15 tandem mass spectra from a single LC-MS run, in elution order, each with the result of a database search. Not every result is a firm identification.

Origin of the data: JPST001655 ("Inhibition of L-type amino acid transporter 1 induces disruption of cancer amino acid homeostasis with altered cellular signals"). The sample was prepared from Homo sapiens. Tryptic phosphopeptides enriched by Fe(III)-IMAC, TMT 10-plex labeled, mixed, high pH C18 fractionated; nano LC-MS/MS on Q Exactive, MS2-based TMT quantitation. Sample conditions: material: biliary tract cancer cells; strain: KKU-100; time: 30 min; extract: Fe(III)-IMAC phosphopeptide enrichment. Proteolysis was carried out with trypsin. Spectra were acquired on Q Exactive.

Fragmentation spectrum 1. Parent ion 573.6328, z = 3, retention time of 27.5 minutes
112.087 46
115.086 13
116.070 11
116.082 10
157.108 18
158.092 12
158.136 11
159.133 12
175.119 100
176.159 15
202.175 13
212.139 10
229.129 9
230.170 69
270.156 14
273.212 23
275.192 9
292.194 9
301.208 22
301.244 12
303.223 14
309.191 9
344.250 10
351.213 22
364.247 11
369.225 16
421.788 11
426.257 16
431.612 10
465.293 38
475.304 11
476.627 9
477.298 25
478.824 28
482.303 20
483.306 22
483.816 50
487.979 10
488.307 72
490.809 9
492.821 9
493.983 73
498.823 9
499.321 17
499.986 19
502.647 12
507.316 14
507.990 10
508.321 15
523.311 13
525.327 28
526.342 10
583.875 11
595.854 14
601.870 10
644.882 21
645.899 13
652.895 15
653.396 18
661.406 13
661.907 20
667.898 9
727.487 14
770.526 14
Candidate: not identified
Observed mass: 1717.877 Da

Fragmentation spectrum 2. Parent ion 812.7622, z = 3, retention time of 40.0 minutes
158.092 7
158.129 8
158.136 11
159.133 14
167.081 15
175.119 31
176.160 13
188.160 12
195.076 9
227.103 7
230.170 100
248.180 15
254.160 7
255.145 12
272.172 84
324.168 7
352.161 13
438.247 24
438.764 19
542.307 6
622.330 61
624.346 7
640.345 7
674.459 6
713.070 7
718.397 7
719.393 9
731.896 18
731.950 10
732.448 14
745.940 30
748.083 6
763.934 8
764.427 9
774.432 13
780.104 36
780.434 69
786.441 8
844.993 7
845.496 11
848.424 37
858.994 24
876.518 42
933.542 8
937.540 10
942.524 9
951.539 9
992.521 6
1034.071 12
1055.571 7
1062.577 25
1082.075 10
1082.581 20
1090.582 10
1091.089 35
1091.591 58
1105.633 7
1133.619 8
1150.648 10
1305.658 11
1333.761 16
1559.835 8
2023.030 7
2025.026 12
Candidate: [TMT6plex]-SK[TMT6plex]SDGEAK[TMT6plex]PEPSPS[Phospho]PR (firm)
Observed mass: 2435.265 Da
Peak annotations:
ion	m/z
y1-NH3	158.092
y1	175.119
int PE	227.103
tag ion	230.170
y2-H2O	254.160
y2-NH3	255.145
y2	272.172
y4-H3PO4	438.247
b4^2	438.764
y6-H3PO4	622.330
b2	674.459
y12-H3PO4^2	731.896
b8^2	745.940
prec-H3PO4^3	780.104
prec-H3PO4^3+i	780.434
y8-H3PO4	848.424
b10^2	858.994
b4	876.518
b5	933.542
b12-NH3^2	942.524
b14-H3PO4^2	1034.071
b6	1062.577
b7	1133.619

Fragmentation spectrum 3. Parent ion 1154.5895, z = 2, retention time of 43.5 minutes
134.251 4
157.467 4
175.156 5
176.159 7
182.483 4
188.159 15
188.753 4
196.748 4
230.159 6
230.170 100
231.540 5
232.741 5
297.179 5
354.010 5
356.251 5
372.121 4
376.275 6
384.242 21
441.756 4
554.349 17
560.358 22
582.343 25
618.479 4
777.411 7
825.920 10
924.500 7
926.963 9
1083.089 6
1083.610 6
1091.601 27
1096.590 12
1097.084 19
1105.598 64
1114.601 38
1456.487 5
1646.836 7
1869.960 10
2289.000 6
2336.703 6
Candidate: [TMT6plex]-PGPTPSGTNVGSSGRS[Phospho]PSK[TMT6plex] (speculative); else [TMT6plex]-PGPTPS[Phospho]GTNVGSSGRSPSK[TMT6plex] (speculative); else [TMT6plex]-PGPTPSGT[Phospho]NVGSSGRSPSK[TMT6plex] (speculative)
Too few site-determining ions to place the modification firmly.
Observed mass: 2307.164 Da
Peak annotations under the best match:
ion	m/z
tag ion	230.170
a2	356.251
y1	376.275
b2	384.242
a4	554.349
y3	560.358
b4	582.343
b16-H3PO4^2	825.920
b8	924.500
prec-H3PO4^2	1105.598

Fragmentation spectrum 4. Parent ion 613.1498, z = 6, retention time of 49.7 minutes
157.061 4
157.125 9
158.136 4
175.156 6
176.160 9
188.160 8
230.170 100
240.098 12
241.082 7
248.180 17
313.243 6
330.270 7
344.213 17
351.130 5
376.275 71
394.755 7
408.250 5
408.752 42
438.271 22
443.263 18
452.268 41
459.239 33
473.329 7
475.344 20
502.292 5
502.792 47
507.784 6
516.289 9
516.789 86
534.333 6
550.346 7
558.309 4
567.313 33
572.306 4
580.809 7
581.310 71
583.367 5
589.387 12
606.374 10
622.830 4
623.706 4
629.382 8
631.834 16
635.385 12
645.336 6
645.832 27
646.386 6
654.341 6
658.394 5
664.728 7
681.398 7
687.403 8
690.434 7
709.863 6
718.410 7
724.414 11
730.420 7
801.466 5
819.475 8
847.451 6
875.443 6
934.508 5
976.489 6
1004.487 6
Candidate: no reliable match
Observed mass: 3672.855 Da

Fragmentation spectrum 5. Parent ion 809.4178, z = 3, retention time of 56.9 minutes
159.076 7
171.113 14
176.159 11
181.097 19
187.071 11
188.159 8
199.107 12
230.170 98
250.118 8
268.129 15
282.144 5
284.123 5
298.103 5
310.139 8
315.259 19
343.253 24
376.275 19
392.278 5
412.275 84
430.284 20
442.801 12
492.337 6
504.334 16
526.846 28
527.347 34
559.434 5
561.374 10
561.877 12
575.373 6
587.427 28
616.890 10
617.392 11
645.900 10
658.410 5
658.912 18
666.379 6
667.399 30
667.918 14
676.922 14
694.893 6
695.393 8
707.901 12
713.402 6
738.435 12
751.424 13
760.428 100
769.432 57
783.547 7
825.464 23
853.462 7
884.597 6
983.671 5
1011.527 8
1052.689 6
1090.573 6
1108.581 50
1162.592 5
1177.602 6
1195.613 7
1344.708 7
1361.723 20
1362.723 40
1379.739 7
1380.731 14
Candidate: no reliable match
Observed mass: 2425.232 Da

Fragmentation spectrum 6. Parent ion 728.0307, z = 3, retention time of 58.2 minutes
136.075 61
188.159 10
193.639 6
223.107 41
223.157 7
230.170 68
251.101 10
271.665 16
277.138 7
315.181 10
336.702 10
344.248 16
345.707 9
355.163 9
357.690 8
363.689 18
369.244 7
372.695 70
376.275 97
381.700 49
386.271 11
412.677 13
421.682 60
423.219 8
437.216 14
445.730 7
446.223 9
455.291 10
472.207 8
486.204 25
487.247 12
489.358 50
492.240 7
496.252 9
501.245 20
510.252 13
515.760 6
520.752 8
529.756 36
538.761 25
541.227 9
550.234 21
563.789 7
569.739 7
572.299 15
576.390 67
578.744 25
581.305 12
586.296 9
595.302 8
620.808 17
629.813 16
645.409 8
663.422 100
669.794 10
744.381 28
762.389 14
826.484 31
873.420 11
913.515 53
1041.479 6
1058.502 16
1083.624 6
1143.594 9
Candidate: [TMT6plex]-RS[Phospho]SSDEQGLSYSSLK[TMT6plex] (fair); else [TMT6plex]-RSS[Phospho]SDEQGLSYSSLK[TMT6plex] (speculative)
Too few site-determining ions to place the modification firmly.
Observed mass: 2181.070 Da
Peak annotations under the best match:
ion	m/z
Y immonium	136.075
b1^2	193.639
int SY-CO	223.107
tag ion	230.170
int SY	251.101
b3-H3PO4^2	271.665
b2^2	277.138
b4-H3PO4^2	315.181
b4-H2O^2	355.163
b5-H3PO4^2	372.695
y1	376.275
b1	386.271
b5-H2O^2	412.677
b5^2	421.682
b6-H3PO4^2	437.216
b2-H3PO4	455.291
b6^2	486.204
y2	489.358
b7-H3PO4^2	501.245
b8-H3PO4^2	529.756
b7-H2O^2	541.227
b7^2	550.234
b8-H2O^2	569.739
y3	576.390
b8^2	578.744
b9-H3PO4^2	586.296
b10-H3PO4^2	629.813
y4-H2O	645.409
y4	663.422
b10-H2O^2	669.794
b5-H3PO4	744.381
y5	826.484
b6-H3PO4	873.420
y6	913.515
b8-H3PO4	1058.502
y8	1083.624

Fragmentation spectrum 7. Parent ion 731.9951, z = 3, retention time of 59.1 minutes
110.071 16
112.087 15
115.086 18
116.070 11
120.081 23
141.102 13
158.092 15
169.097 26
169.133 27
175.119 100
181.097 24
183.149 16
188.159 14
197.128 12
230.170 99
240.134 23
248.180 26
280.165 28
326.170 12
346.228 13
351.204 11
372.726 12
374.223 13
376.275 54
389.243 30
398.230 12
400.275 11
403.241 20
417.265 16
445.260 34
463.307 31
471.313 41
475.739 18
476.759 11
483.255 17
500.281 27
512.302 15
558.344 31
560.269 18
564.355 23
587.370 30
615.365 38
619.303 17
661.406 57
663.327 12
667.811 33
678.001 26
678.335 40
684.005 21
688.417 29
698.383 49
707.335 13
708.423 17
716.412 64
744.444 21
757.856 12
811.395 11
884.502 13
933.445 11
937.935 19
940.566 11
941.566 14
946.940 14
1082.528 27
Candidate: unassigned
Observed mass: 2192.963 Da

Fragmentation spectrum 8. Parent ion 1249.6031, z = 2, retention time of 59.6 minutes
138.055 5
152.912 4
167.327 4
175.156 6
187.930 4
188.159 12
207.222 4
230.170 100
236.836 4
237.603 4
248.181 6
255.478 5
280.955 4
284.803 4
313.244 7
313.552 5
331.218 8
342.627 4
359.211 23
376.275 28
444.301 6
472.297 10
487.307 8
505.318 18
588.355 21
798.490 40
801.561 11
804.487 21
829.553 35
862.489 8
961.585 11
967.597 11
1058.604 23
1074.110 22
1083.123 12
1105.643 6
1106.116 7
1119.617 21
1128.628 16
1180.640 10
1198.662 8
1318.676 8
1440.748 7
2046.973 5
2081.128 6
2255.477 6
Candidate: [TMT6plex]-EIK[TMT6plex]C[Carbamidomethyl]S[Phospho]PSES[Phospho]PLM[Oxidation]EK[TMT6plex] (fair); else [TMT6plex]-EIK[TMT6plex]C[Carbamidomethyl]S[Phospho]PS[Phospho]ESPLM[Oxidation]EK[TMT6plex] (speculative); else [TMT6plex]-EIK[TMT6plex]C[Carbamidomethyl]SPS[Phospho]ES[Phospho]PLM[Oxidation]EK[TMT6plex] (speculative)
Too few site-determining ions to place the modification firmly.
Observed mass: 2497.192 Da
Peak annotations under the best match:
ion	m/z
tag ion	230.170
a1	331.218
b1	359.211
y1	376.275
a2	444.301
b2	472.297
y2-H2O	487.307
y2	505.318
y3-CH4SO	588.355
y5-CH4SO	798.490
a3	801.561
b3	829.553
y5	862.489
b5-H3PO4	1058.604

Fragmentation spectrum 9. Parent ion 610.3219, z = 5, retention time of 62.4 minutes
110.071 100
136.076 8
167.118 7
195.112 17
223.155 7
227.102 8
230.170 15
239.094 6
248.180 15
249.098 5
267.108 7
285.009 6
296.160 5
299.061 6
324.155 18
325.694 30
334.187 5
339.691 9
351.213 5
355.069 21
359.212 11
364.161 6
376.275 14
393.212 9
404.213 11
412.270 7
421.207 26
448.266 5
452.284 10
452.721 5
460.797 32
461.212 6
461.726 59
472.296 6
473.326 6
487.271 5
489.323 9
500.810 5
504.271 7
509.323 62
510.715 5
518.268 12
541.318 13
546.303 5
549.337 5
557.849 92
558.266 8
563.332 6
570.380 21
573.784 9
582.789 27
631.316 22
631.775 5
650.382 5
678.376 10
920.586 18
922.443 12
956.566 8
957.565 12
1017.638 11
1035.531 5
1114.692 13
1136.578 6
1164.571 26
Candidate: no confident match
Observed mass: 3046.573 Da

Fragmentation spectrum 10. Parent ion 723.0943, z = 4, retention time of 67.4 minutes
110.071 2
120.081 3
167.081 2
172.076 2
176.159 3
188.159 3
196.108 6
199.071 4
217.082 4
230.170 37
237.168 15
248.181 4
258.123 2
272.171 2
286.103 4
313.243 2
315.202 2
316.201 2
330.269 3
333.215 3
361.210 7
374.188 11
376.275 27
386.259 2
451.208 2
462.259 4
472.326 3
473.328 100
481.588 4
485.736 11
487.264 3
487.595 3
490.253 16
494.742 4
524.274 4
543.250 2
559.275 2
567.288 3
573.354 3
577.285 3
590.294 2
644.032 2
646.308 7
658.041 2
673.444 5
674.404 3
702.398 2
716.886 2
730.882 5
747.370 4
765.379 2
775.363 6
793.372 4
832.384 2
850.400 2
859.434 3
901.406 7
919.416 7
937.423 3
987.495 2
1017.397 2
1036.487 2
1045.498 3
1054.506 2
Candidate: [TMT6plex]-MESS[Phospho]FGS[Phospho]PSK[TMT6plex]QESSESLPK[TMT6plex] (speculative); else [TMT6plex]-MESS[Phospho]FGSPSK[TMT6plex]QES[Phospho]SESLPK[TMT6plex] (speculative); else [TMT6plex]-MESS[Phospho]FGSPS[Phospho]K[TMT6plex]QESSESLPK[TMT6plex] (speculative); else [TMT6plex]-MESS[Phospho]FGSPSK[TMT6plex]QESS[Phospho]ESLPK[TMT6plex] (speculative)
Too few site-determining ions to place the modification firmly.
Observed mass: 2888.348 Da
Peak annotations under the best match:
ion	m/z
F immonium	120.081
int ES-H2O	199.071
int ES	217.082
tag ion	230.170
y2^2	237.168
a1	333.215
b1	361.210
y1	376.275
a2	462.259
y2	473.328
b2	490.253
b3-H2O	559.275
int SK[TMT6plex]Q	573.354
b3	577.285
b4-H3PO4	646.308
y4	673.444
int SK[TMT6plex]QE	702.398
b5-H3PO4	793.372
b6-H3PO4	850.400
b7-H3PO4	1017.397

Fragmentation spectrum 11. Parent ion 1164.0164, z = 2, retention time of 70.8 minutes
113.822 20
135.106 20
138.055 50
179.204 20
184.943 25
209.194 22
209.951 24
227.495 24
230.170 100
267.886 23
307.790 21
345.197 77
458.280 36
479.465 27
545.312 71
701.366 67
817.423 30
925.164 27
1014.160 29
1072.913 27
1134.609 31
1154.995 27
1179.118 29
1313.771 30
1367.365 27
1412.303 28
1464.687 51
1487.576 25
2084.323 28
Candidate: [TMT6plex]-DLSSS[Phospho]PPGPYGQEM[Oxidation]YAFR (tentative); else [TMT6plex]-DLSS[Phospho]SPPGPYGQEM[Oxidation]YAFR (speculative)
Too few site-determining ions to place the modification firmly.
Observed mass: 2326.018 Da
Peak annotations under the best match:
ion	m/z
tag ion	230.170
b1	345.197
b2	458.280
b3	545.312
b5-H3PO4	701.366
prec-H2O^2	1154.995
y13-CH4SO	1464.687

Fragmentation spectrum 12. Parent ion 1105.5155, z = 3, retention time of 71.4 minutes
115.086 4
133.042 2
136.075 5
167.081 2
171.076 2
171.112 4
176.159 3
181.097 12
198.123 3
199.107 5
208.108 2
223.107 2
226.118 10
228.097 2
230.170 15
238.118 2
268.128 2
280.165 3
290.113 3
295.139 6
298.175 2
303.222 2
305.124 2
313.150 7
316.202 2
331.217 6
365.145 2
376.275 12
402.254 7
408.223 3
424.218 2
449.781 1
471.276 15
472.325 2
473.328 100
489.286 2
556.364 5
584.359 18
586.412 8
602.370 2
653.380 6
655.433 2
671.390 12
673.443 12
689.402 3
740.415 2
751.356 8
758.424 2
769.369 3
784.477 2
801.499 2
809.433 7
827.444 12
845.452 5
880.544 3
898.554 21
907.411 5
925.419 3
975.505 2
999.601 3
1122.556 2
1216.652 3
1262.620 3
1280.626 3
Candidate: [TMT6plex]-TASISSS[Phospho]PSEGT[Phospho]PTVGSYGC[Carbamidomethyl]TPQSLPK[TMT6plex] (speculative); else [TMT6plex]-TASIS[Phospho]SSPSEGT[Phospho]PTVGSYGC[Carbamidomethyl]TPQSLPK[TMT6plex] (speculative); else [TMT6plex]-TASISS[Phospho]SPSEGT[Phospho]PTVGSYGC[Carbamidomethyl]TPQSLPK[TMT6plex] (speculative); else [TMT6plex]-TAS[Phospho]ISSSPSEGT[Phospho]PTVGSYGC[Carbamidomethyl]TPQSLPK[TMT6plex] (speculative)
Too few site-determining ions to place the modification firmly.
Observed mass: 3313.525 Da
Peak annotations under the best match:
ion	m/z
C(cam) immonium	133.042
Y immonium	136.075
int PT-CO	171.112
int PT-H2O	181.097
int PQ-CO	198.123
int PT	199.107
int PQ	226.118
tag ion	230.170
int PTV-H2O	280.165
int PQS-H2O	295.139
int PTV	298.175
a1	303.222
int PQS	313.150
b1	331.217
int GSYG	365.145
y1	376.275
b2	402.254
y6^2	449.781
b3-H2O	471.276
y2	473.328
b3	489.286
b4-H2O	584.359
y3	586.412
b4	602.370
y4-H2O	655.433
b5-H2O	671.390
y4	673.443
b5	689.402
b6-H2O	758.424
y5-NH3	784.477
y5	801.499
b7-H3PO4	845.452
y6-H2O	880.544
y6	898.554
b7-H2O	925.419
y7	999.601
y9	1216.652

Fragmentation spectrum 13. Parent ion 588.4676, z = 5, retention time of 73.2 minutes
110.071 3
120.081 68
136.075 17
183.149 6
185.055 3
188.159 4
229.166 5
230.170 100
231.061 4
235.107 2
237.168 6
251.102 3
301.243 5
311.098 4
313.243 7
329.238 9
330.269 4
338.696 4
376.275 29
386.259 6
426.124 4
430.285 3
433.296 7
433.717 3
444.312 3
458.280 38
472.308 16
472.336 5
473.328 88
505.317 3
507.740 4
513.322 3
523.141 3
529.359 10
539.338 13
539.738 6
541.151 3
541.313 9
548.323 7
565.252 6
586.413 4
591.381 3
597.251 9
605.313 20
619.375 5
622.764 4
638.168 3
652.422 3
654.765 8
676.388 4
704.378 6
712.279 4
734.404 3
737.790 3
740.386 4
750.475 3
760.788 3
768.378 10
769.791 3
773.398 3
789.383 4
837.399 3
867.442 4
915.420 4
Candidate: [TMT6plex]-VEM[Oxidation]YS[Phospho]GS[Phospho]DDDDDFNK[TMT6plex]LPK[TMT6plex] (firm)
Observed mass: 2937.302 Da
Peak annotations:
ion	m/z
F immonium	120.081
Y immonium	136.075
tag ion	230.170
int DD	231.061
y2^2	237.168
a1	301.243
b1	329.238
y1	376.275
a2	430.285
int NK[TMT6plex]-CO	444.312
b2	458.280
int NK[TMT6plex]	472.308
y4^2	472.336
y2	473.328
y5^2	529.359
b3-CH4SO	541.313
y3	586.413
b3	605.313
int FNK[TMT6plex]	619.375
b4-CH4SO	704.378
int DFNK[TMT6plex]	734.404
a4	740.386
b4	768.378
b5-H3PO4	837.399

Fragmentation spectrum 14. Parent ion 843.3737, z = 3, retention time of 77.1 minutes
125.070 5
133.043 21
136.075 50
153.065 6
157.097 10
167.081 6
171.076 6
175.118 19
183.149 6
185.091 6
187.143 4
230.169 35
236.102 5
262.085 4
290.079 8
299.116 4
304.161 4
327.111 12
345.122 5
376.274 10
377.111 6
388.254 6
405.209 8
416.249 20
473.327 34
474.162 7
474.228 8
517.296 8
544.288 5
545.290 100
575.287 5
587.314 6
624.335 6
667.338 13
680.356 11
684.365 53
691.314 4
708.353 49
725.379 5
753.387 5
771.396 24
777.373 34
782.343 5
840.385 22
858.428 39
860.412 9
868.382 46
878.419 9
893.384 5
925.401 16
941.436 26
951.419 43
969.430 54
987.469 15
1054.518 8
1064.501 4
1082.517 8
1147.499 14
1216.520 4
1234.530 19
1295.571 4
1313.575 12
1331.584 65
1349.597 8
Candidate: unknown
Observed mass: 2527.099 Da

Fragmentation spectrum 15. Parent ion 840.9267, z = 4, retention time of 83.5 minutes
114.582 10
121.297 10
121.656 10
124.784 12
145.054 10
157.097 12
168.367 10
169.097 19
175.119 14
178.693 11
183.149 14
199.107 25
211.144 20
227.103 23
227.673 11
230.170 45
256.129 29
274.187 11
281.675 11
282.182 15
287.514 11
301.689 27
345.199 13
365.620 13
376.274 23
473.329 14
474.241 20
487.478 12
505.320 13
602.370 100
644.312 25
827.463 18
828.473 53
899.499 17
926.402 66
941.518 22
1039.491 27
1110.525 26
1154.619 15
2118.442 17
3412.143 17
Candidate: [TMT6plex]-EDS[Phospho]TLALAVGSESPLATPASPSAAPEPEK[TMT6plex] (tentative); else [TMT6plex]-EDST[Phospho]LALAVGSESPLATPASPSAAPEPEK[TMT6plex] (speculative)
Too few site-determining ions to place the modification firmly.
Observed mass: 3359.678 Da
Peak annotations under the best match:
ion	m/z
int VG	157.097
int PA	169.097
int PL-CO	183.149
int TP	199.107
int PL	211.144
int PE	227.103
tag ion	230.170
int PAS	256.129
int PLA	282.182
y3^2	301.689
y1	376.274
b2	474.241
y2	505.320
y3	602.370
b4-H3PO4	644.312
y5	828.473
y6	899.499
b6	926.402
b7-H3PO4	941.518
b7	1039.491
b8	1110.525
y9	1154.619